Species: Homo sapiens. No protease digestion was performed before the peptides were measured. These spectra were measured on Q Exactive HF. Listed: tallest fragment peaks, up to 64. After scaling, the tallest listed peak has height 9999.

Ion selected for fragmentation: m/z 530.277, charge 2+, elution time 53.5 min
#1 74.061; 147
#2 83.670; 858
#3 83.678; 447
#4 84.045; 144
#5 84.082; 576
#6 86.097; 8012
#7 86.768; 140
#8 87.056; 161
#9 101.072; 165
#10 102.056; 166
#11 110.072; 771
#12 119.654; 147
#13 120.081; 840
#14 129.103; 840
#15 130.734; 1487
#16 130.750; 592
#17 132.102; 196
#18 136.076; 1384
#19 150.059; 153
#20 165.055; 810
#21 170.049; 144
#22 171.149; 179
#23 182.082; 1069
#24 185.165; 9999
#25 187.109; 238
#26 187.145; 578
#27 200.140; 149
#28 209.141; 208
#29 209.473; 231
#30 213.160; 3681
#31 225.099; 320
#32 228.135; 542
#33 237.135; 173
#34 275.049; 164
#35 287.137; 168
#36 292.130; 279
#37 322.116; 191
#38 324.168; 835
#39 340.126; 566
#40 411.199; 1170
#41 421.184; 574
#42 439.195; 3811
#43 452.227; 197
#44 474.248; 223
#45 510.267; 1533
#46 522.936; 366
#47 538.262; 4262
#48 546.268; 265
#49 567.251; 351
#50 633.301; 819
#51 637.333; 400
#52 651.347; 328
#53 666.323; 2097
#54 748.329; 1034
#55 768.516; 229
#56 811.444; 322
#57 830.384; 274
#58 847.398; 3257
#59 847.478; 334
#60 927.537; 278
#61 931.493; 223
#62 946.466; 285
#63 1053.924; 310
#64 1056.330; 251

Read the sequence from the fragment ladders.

Precursor m/z 530.277, charge 2+, neutral mass 1058.539 Da.

y ions read from the C-terminal end; the starting point is water plus a proton (19.018):
y1 182.082: +163.064 = Y
y ion 546.268: +364.186 = residues not identified by this step
y ion 633.301: +87.033 = S
y ion 748.329: +115.028 = D
y ion 847.398: +99.069 = V
y ion 946.466: +99.068 = V
Remainder from the last y ion to MH+: 113.08 = L/I

Beginning at a proton (1.007), read the b ions from the N-terminus:
b2 213.160: +212.153 = a mass that would fit L/I + V
b ion 651.347: +438.187 = residues not identified by this step
Difference between MH+ less water and the last b ion: 390.19 = residues not identified by this step

Between the cleavages of b 651.347 and y 546.268, by the precursor mass: 137.06 = H
Between the cleavages of b 651.347 and y 182.082, by the precursor mass: 227.13 = a mass that would fit A + R, or L/I + N, or Q + V

That gives LVVDSH(227.13 Da)Y; these steps do not settle the rest. L = Leu or Ile.

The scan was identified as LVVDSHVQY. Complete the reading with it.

227.13: VQ, 227.127 by calculation
Its calculated mass is 1058.540 Da, and the precursor gives 1058.539.

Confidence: very high
Peak annotations: imm(Q-NH3) at 84.045, imm(L/I) at 86.097, imm(Q) at 101.072, imm(H) at 110.072, imm(Y) at 136.076, y1 at 182.082, a2 at 185.165, int. VQ-CO at 200.140, int. HV-CO at 209.141, b2 at 213.160, int. SH at 225.099, int. VQ at 228.135, int. HV at 237.135, y2-H2O at 292.130, int. DSH-H2O at 322.116, int. SHV at 324.168, int. DSH at 340.126, int. VDSH at 439.195, int. SHVQ at 452.227, y4 at 546.268, y5 at 633.301, b6 at 651.347, y6 at 748.329, y7 at 847.398, y8 at 946.466